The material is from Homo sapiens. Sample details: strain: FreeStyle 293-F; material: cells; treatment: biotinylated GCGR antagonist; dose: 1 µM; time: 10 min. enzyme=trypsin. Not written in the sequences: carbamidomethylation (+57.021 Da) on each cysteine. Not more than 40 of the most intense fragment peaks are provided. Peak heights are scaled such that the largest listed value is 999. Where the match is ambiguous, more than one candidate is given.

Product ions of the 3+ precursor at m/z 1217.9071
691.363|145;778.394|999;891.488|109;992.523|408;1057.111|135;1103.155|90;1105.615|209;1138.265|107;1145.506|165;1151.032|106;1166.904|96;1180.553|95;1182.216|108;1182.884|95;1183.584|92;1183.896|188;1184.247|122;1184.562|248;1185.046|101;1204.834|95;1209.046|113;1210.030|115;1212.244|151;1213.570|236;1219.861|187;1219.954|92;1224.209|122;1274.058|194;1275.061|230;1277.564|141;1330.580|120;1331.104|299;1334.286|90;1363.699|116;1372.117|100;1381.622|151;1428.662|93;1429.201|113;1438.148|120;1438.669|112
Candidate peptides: not identified